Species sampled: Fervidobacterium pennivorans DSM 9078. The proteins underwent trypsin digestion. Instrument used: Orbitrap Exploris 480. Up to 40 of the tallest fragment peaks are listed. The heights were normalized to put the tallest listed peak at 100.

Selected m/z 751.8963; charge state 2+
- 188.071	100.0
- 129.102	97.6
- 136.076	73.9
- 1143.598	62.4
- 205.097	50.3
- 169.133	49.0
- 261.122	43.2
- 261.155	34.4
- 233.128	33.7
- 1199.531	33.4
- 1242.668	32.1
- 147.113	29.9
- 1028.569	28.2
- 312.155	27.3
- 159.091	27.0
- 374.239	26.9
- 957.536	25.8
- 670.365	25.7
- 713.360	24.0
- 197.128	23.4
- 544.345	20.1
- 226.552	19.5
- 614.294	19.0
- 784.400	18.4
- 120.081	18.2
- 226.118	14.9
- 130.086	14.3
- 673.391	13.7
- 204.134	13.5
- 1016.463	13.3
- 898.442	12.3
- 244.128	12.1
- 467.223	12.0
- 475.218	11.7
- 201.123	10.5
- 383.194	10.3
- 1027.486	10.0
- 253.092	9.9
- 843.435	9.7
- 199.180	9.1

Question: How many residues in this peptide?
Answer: Length: 14 residues.

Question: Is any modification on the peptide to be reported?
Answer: No modification to report.

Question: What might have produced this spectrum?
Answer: YPVDAGNLEGILNK (99%)

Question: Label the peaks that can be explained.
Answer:
y1-H2O	129.102
y1-NH3	130.086
Imm-Y	136.076
y1	147.113
int PV-CO	169.133
int PV	197.128
a2	233.128
y2-NH3	244.128
b2	261.122
y2	261.155
int PVD	312.155
y3	374.239
int PVDA	383.194
b4	475.218
y5	544.345
y13²⁺	670.365
y6	673.391
y9	957.536
b10	1016.463
y10	1028.569
y11	1143.598
y12	1242.668